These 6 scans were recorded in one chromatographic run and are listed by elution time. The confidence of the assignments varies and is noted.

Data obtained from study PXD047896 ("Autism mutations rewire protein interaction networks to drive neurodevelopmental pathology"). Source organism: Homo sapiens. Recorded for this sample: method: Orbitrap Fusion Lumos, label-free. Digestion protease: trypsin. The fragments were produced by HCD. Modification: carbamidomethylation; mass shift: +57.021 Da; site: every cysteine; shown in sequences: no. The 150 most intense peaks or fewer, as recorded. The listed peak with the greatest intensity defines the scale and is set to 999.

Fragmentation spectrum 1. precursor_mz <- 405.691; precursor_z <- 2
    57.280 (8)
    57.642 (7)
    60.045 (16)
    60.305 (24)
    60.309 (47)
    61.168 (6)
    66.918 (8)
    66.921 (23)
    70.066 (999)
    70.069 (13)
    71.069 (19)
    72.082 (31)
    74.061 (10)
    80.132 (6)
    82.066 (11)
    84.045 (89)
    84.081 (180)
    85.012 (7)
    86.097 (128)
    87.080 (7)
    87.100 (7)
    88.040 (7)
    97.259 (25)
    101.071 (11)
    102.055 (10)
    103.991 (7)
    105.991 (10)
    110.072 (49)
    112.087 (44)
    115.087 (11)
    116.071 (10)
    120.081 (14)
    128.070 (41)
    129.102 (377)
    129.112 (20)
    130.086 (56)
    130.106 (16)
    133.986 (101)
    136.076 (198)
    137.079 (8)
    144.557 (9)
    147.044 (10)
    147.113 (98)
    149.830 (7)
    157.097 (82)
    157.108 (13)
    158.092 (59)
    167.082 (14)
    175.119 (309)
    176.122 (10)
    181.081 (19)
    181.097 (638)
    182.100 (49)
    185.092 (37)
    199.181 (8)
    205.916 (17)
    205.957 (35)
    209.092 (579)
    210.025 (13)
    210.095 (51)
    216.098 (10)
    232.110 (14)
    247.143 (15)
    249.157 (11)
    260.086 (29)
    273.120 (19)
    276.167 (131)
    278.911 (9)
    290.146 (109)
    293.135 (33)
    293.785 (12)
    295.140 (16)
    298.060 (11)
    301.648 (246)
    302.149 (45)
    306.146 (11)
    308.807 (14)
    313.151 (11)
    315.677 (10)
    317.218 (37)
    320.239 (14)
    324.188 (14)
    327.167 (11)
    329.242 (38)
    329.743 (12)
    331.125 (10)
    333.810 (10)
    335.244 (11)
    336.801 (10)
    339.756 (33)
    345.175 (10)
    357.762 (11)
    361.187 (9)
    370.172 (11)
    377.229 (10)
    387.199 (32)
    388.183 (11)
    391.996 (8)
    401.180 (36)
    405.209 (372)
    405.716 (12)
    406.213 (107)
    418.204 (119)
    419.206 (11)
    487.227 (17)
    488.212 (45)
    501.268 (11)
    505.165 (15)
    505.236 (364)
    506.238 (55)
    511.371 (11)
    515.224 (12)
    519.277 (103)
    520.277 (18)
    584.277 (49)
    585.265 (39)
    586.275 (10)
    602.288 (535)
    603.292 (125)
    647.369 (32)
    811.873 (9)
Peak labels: 175.12 -> y(1) +R | 290.15 -> y(2) +D | 418.20 -> y(3) +Q | 505.24 -> y(4) +S | 602.29 -> y(5) +P | 301.65 -> y(5)++ | 209.09 -> b(2) +[-17.0265]-QP | 306.15 -> b(3) +P | 157.11 -> y(1)-H2O | 158.09 -> y(1)-NH3 | 273.12 -> y(2)-NH3 | 401.18 -> y(3)-NH3 | 487.23 -> y(4)-H2O | 488.21 -> y(4)-NH3 | 584.28 -> y(5)-H2O | 585.27 -> y(5)-NH3 | 293.14 -> y(5)-NH3++ | 84.05 -> a(1) | 181.10 -> a(2) | 157.10 -> internal PS-CO | 167.08 -> internal PS-H2O | 185.09 -> internal PS | 216.10 -> internal SQ | 295.14 -> internal PSQ-H2O | 313.15 -> internal PSQ | 331.13 -> internal SQD | 60.05 -> imm(S) | 70.07 -> imm(P) | 88.04 -> imm(D) | 101.07 -> imm(Q) | 112.09 -> imm(R-NH3) | 129.11 -> imm(R) | 71.07 -> imm(P) M+1 | 176.12 -> y(1) M+1 | 182.10 -> a(2) M+1 | 210.10 -> b(2) M+1 | 302.15 -> y(5)++ M+1 | 419.21 -> y(3) M+1 | 506.24 -> y(4) M+1 | 603.29 -> y(5) M+1
Putative IDs:
#1 [-17.0265]-QPPSQDR, 0.98
Residues whose order the peaks leave open: Q1-P2

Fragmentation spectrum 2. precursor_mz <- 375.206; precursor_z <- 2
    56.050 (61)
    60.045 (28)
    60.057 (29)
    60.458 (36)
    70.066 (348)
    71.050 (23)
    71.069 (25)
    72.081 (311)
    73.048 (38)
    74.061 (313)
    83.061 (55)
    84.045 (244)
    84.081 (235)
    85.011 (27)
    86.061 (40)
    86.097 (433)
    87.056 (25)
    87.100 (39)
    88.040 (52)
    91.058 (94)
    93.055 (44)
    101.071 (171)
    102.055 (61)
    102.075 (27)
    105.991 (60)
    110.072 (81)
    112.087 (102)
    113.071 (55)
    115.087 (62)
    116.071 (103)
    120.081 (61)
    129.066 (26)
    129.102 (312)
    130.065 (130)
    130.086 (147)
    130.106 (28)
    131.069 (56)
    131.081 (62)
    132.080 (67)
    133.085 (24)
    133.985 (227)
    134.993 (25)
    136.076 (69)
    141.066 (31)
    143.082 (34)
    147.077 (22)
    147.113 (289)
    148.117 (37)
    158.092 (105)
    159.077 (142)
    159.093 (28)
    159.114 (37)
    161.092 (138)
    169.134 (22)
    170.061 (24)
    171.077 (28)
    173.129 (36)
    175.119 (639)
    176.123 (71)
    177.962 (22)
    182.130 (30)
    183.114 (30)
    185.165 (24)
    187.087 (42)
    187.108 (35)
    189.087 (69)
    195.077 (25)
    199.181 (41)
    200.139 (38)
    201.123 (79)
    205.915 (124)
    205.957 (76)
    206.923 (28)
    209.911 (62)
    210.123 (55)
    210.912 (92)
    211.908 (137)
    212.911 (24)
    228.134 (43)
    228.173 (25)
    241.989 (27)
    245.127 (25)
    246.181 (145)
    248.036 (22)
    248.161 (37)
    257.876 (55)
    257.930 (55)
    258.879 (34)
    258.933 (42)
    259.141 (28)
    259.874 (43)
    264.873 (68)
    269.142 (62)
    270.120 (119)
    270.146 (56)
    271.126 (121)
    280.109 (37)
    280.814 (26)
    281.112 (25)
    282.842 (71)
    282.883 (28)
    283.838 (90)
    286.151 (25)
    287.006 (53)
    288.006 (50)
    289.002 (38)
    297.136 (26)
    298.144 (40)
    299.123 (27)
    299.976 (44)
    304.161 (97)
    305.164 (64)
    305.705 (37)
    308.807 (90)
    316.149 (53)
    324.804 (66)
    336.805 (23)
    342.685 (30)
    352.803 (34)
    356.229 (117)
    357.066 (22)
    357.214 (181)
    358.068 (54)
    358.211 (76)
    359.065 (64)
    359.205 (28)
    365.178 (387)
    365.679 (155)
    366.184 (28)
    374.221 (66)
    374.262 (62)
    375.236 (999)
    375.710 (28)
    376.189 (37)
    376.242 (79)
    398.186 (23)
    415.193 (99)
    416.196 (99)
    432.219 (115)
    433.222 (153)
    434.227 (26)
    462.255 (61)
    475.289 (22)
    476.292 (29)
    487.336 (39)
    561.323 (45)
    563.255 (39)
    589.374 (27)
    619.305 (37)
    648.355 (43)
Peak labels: 147.11 -> y(1) +K | 246.18 -> y(2) +V | 462.26 -> y(4) +TD | 561.32 -> y(5) +V | 648.36 -> y(6) +S | 189.09 -> b(2) +TS | 129.10 -> y(1)-H2O | 130.09 -> y(1)-NH3 | 171.08 -> b(2)-H2O | 74.06 -> a(1) | 161.09 -> a(2) | 60.05 -> imm(S) | 72.08 -> imm(V) | 84.08 -> imm(K-NH3) | 88.04 -> imm(D) | 130.11 -> y(1)-H2O M+1 | 148.12 -> y(1) M+1
Putative IDs:
#1 TSVTDVK, 0.65
#2 something unlisted, 0.35

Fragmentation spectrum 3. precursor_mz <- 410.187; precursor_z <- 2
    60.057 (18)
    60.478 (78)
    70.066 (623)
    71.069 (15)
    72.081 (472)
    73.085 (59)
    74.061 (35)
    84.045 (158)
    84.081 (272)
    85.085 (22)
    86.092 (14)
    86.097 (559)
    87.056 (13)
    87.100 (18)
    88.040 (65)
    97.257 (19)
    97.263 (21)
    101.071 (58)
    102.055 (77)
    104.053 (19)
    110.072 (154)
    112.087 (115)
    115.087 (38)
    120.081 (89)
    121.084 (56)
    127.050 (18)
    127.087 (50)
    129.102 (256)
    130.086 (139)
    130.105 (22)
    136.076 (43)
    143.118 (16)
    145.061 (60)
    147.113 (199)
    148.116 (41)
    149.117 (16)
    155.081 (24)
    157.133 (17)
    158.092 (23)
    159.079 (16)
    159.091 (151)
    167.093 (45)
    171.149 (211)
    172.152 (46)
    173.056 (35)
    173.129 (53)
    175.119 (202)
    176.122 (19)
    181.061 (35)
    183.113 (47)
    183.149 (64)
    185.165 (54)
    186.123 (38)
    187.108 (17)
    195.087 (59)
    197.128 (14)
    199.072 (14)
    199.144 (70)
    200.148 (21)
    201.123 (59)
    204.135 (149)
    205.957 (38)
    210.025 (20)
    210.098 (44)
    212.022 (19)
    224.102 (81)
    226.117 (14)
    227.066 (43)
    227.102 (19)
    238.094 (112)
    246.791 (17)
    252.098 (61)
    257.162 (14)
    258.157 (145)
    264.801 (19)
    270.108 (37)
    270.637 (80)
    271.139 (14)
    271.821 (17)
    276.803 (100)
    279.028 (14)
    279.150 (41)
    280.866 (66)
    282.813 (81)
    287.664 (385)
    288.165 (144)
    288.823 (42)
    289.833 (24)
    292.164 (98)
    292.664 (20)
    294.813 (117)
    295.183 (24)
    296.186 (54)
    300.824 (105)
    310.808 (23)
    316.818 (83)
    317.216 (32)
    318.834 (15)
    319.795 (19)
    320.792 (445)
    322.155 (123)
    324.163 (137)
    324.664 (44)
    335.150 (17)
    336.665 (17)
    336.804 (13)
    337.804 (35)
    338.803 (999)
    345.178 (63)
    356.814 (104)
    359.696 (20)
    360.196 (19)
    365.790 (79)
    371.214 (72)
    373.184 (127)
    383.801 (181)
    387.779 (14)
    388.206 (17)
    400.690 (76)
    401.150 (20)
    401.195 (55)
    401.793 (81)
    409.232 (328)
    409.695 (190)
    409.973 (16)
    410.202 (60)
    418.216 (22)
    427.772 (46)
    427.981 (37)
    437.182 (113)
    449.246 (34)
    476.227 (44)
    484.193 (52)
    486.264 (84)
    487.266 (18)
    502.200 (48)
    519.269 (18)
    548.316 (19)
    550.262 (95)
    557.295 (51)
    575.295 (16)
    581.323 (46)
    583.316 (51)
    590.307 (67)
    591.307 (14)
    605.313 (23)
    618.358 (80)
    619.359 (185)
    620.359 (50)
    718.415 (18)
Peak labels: 175.12 -> y(1) +R | 322.16 -> y(2) +M[+15.9949] | 437.18 -> y(3) +D | 550.26 -> y(4) +L | 324.16 -> y(5)++ +P | 173.06 -> b(2) +DG | 270.11 -> b(3) +P | 158.09 -> y(1)-NH3 | 258.16 -> y(2)-CH4SO | 373.18 -> y(3)-CH4SO | 486.26 -> y(4)-CH4SO | 583.32 -> y(5)-CH4SO | 292.16 -> y(5)-CH4SO++ | 252.10 -> b(3)-H2O | 88.04 -> a(1) | 145.06 -> a(2) | 70.07 -> imm(P) | 86.10 -> imm(L/I) | 104.05 -> imm(M) | 112.09 -> imm(R-NH3) | 71.07 -> imm(P) M+1 | 87.10 -> imm(L/I) M+1 | 176.12 -> y(1) M+1 | 292.66 -> y(5)-CH4SO++ M+1 | 324.66 -> y(5)++ M+1 | 487.27 -> y(4)-CH4SO M+1
Putative IDs:
#1 DGPLDM[+15.9949]R, 0.99
Residues whose order the peaks leave open: D1-G2

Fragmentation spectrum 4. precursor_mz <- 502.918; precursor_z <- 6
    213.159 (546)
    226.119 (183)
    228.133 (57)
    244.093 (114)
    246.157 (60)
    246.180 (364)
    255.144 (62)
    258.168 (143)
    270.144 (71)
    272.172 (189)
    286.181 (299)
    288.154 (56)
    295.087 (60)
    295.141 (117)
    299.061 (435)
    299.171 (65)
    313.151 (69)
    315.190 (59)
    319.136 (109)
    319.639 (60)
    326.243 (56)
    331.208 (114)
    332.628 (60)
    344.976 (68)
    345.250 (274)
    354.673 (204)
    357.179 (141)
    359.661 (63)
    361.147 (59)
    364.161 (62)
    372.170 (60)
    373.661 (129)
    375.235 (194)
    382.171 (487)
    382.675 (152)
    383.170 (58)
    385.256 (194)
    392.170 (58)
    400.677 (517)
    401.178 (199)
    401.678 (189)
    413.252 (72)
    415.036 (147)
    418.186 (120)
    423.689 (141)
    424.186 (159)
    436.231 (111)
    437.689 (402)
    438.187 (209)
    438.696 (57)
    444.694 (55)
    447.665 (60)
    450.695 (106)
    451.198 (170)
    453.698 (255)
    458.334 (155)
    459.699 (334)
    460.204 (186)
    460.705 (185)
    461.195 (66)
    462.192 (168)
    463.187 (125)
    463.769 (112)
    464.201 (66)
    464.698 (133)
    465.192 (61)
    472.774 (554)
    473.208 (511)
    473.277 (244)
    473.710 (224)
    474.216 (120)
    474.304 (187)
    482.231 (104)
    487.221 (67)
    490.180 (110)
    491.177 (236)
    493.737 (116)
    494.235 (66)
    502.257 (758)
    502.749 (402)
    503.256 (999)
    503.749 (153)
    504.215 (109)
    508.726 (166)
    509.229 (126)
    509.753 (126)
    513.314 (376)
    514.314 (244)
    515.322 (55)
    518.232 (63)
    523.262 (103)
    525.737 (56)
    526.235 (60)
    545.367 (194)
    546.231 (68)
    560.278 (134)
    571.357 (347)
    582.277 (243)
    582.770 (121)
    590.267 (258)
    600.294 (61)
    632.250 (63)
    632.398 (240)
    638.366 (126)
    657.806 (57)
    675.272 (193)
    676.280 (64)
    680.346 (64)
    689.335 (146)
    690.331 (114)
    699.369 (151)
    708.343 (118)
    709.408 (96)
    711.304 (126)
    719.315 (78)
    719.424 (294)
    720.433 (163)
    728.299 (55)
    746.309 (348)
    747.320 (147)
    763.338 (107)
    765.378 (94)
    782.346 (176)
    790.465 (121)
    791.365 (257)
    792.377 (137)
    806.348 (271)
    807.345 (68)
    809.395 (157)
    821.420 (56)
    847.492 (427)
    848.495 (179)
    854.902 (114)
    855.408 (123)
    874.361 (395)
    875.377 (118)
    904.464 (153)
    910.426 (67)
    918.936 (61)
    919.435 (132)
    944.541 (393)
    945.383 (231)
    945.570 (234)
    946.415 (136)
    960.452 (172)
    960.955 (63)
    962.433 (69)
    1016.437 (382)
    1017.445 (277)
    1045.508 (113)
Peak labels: 246.18 -> y(2) +VK | 345.25 -> y(3) +V | 458.33 -> y(4) +L | 545.37 -> y(5) +S | 632.40 -> y(6) +S | 719.42 -> y(7) +S | 790.47 -> y(8) +A | 847.49 -> y(9) +G | 944.54 -> y(10) +P | 472.77 -> y(10)++ | 546.23 -> b(5) | 675.27 -> b(6) +E | 746.31 -> b(7) +A | 373.66 -> b(7)++ | 874.36 -> b(8) +Q | 437.69 -> b(8)++ | 473.21 -> b(9)++ +A | 1016.44 -> b(10) +A | 508.73 -> b(10)++ | 657.81 -> b(13)++ +INA | 854.90 -> b(17)++ | 918.94 -> b(18)++ +Q | 463.77 -> y(10)-H2O++ | 728.30 -> b(7)-H2O | 464.20 -> b(9)-H2O++ | 464.70 -> b(9)-NH3++ | 910.43 -> b(18)-NH3++ | 960.45 -> b(19)-H2O++ | 518.23 -> a(5) | 226.12 -> internal PGA | 270.14 -> internal SSL-H2O | 288.15 -> internal SSL | 299.17 -> internal AIN | 313.15 -> internal PGAS | 383.17 -> internal SSHA | 436.23 -> internal NALH | 438.19 -> b(8)++ M+1 | 473.28 -> y(10)++ M+1 | 473.71 -> b(9)++ M+1 | 474.22 -> b(9)++ M+2 | 509.23 -> b(10)++ M+1 | 676.28 -> b(6) M+1 | 720.43 -> y(7) M+1 | 848.50 -> y(9) M+1 | 855.41 -> b(17)++ M+1 | 919.44 -> b(18)++ M+1 | 960.96 -> b(19)-H2O++ M+1 | 1017.45 -> b(10) M+1
Putative IDs:
#1 YSSHAEAQAAINALHGSQTMPGASSSLVVK, 0.99
Residues whose order the peaks leave open: Y1-A5, I11-A13, L14-S17, T19-M20, V29-K30

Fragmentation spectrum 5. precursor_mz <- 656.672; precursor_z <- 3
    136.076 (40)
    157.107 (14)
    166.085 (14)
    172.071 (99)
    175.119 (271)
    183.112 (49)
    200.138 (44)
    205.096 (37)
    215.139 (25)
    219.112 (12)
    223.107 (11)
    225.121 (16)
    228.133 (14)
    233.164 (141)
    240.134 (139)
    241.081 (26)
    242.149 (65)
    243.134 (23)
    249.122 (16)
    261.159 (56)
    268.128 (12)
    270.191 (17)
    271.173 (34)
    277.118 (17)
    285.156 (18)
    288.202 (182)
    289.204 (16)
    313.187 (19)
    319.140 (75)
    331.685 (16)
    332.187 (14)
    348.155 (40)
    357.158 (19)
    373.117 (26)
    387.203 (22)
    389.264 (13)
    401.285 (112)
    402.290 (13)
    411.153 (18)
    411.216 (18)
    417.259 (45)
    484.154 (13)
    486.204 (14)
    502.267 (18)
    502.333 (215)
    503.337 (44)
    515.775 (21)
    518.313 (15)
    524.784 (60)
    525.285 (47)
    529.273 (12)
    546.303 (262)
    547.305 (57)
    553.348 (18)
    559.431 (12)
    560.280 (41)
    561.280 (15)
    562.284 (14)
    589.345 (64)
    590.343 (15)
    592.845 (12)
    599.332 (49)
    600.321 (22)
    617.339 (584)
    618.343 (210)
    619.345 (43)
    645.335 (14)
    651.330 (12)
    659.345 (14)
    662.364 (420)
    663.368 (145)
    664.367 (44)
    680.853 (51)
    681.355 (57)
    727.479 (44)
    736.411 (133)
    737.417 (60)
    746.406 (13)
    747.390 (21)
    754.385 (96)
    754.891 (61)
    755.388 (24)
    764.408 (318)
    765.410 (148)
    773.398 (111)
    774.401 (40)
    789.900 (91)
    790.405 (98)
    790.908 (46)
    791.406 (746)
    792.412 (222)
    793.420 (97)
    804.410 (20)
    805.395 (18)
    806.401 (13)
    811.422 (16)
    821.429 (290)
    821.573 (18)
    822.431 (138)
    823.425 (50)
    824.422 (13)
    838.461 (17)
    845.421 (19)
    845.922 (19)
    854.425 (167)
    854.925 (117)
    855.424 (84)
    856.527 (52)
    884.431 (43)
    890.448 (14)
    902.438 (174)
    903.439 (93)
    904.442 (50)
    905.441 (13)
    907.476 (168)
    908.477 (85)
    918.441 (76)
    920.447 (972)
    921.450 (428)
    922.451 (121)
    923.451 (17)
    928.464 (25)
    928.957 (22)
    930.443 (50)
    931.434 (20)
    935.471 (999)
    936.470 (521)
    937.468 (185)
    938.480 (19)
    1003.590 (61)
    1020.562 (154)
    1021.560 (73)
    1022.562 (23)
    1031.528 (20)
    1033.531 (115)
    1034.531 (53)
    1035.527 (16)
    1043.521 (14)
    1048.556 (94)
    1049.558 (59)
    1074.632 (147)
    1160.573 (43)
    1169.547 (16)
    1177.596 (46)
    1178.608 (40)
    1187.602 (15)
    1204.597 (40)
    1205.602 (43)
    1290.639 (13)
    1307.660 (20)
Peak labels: 175.12 -> y(1) +R | 288.20 -> y(2) +L | 401.29 -> y(3) +I | 502.33 -> y(4) +T | 662.36 -> y(5) +C | 331.69 -> y(5)++ | 791.41 -> y(6) +E | 920.45 -> y(7) +E | 1033.53 -> y(8) +I | 1204.60 -> y(10) +GN | 270.19 -> b(2) +RL | 417.26 -> b(3) +F | 546.30 -> b(4) +E | 617.34 -> b(5) +A | 764.41 -> b(6) +F | 821.43 -> b(7) +G | 411.22 -> b(7)++ | 935.47 -> b(8) +N | 1048.56 -> b(9) +I | 524.78 -> b(9)++ | 1177.60 -> b(10) +E | 157.11 -> y(1)-H2O | 271.17 -> y(2)-NH3 | 645.34 -> y(5)-NH3 | 773.40 -> y(6)-H2O | 387.20 -> y(6)-H2O++ | 902.44 -> y(7)-H2O | 529.27 -> b(4)-NH3 | 599.33 -> b(5)-H2O | 918.44 -> b(8)-NH3 | 1031.53 -> b(9)-NH3 | 515.78 -> b(9)-H2O++ | 1160.57 -> b(10)-NH3 | 389.26 -> a(3) | 589.35 -> a(5) | 736.41 -> a(6) | 907.48 -> a(8) | 1020.56 -> a(9) | 172.07 -> internal GN | 200.14 -> internal NI-CO | 205.10 -> internal FG | 215.14 -> internal TI | 219.11 -> internal AF | 225.12 -> internal IE-H2O | 228.13 -> internal NI | 233.16 -> internal LF-CO | 243.13 -> internal IE | 249.12 -> internal FE-CO | 261.16 -> internal LF | 277.12 -> internal FE | 285.16 -> internal GNI | 319.14 -> internal FGN | 348.16 -> internal FEA | 289.20 -> y(2) M+1 | 332.19 -> y(5)++ M+1 | 402.29 -> y(3) M+1 | 503.34 -> y(4) M+1 | 525.29 -> b(9)++ M+1 | 547.31 -> b(4) M+1 | 590.34 -> a(5) M+1 | 618.34 -> b(5) M+1 | 619.35 -> b(5) M+2 | 663.37 -> y(5) M+1 | 664.37 -> y(5) M+2 | 737.42 -> a(6) M+1 | 765.41 -> b(6) M+1 | 774.40 -> y(6)-H2O M+1 | 792.41 -> y(6) M+1 | 793.42 -> y(6) M+2 | 822.43 -> b(7) M+1 | 903.44 -> y(7)-H2O M+1 | 904.44 -> y(7)-H2O M+2 | 905.44 -> y(7)-H2O M+3 | 908.48 -> a(8) M+1 | 921.45 -> y(7) M+1 | 922.45 -> y(7) M+2 | 923.45 -> y(7) M+3 | 936.47 -> b(8) M+1 | 937.47 -> b(8) M+2 | 938.48 -> b(8) M+3 | 1021.56 -> a(9) M+1 | 1022.56 -> a(9) M+2 | 1034.53 -> y(8) M+1 | 1035.53 -> y(8) M+2 | 1049.56 -> b(9) M+1 | 1178.61 -> b(10) M+1 | 1205.60 -> y(10) M+1
Putative IDs:
#1 RLFEAFGNIEECTILR, 0.99
Residues whose order the peaks leave open: R1-L2

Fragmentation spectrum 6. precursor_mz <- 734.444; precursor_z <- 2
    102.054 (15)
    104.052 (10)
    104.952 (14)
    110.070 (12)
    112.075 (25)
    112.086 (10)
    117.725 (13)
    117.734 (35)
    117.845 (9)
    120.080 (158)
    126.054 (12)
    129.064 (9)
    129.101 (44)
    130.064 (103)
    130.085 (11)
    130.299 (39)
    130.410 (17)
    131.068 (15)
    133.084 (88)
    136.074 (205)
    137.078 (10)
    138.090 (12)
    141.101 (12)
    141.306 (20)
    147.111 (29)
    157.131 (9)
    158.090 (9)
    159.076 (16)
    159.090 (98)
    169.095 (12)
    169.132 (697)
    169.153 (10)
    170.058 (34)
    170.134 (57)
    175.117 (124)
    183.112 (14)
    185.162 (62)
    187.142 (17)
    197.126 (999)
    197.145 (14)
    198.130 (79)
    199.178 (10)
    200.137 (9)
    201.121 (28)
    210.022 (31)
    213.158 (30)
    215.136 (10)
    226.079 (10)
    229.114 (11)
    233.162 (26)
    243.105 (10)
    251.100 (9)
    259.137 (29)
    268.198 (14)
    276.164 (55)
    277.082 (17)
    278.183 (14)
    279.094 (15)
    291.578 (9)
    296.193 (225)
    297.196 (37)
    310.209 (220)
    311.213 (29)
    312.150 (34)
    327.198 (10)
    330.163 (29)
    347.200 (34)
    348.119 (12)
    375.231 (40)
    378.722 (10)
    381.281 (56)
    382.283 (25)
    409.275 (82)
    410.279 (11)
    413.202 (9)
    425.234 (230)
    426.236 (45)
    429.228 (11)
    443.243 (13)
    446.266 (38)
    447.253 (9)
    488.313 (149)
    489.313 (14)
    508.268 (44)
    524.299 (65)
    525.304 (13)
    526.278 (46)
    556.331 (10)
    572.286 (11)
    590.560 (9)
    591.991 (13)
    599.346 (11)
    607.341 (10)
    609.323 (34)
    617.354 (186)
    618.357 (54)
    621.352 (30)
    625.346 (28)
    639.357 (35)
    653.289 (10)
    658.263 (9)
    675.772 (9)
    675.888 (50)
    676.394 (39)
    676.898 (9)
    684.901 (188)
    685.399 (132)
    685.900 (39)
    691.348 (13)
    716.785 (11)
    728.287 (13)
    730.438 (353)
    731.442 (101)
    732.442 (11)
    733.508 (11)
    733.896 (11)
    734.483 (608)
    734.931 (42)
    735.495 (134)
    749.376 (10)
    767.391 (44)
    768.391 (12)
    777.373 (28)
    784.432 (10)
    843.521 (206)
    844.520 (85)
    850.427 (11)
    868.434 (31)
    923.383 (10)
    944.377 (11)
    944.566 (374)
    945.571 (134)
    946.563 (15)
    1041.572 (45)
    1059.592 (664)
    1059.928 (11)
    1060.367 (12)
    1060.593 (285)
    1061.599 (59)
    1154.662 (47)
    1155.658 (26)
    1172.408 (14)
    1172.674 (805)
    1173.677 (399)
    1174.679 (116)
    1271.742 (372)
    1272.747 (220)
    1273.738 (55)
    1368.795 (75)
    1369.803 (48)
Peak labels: 175.12 -> y(1) +R | 276.16 -> y(2) +T | 375.23 -> y(3) +V | 488.31 -> y(4) +L | 617.35 -> y(5) +E | 730.44 -> y(6) +I | 843.52 -> y(7) +L | 944.57 -> y(8) +T | 1059.59 -> y(9) +D | 1172.67 -> y(10) +L | 1271.74 -> y(11) +V | 1368.80 -> y(12) +P | 684.90 -> y(12)++ | 197.13 -> b(2) +VP | 296.19 -> b(3) +V | 409.28 -> b(4) +L | 524.30 -> b(5) +D | 625.35 -> b(6) +T | 158.09 -> y(1)-NH3 | 259.14 -> y(2)-NH3 | 599.35 -> y(5)-H2O | 1041.57 -> y(9)-H2O | 1154.66 -> y(10)-H2O | 278.18 -> b(3)-H2O | 607.34 -> b(6)-H2O | 169.13 -> a(2) | 268.20 -> a(3) | 381.28 -> a(4) | 183.11 -> internal VT-H2O | 185.16 -> internal VL-CO | 187.14 -> internal TL-CO | 201.12 -> internal VT | 213.16 -> internal VL | 215.14 -> internal TL | 229.11 -> internal LD | 310.21 -> internal PVL | 312.15 -> internal LDT-H2O | 330.16 -> internal LDT | 425.23 -> internal PVLD | 429.23 -> internal VLDT | 443.24 -> internal LDTL | 526.28 -> internal PVLDT | 102.05 -> imm(E) | 112.09 -> imm(R-NH3) | 170.13 -> a(2) M+1 | 198.13 -> b(2) M+1 | 297.20 -> b(3) M+1 | 311.21 -> internal PVL M+1 | 382.28 -> a(4) M+1 | 410.28 -> b(4) M+1 | 426.24 -> internal PVLD M+1 | 489.31 -> y(4) M+1 | 525.30 -> b(5) M+1 | 618.36 -> y(5) M+1 | 685.40 -> y(12)++ M+1 | 685.90 -> y(12)++ M+2 | 731.44 -> y(6) M+1 | 732.44 -> y(6) M+2 | 844.52 -> y(7) M+1 | 945.57 -> y(8) M+1 | 1060.59 -> y(9) M+1 | 1061.60 -> y(9) M+2 | 1155.66 -> y(10)-H2O M+1 | 1173.68 -> y(10) M+1 | 1174.68 -> y(10) M+2 | 1272.75 -> y(11) M+1 | 1369.80 -> y(12) M+1
Putative IDs:
#1 VPVLDTLIELVTR, 0.99
Residues whose order the peaks leave open: none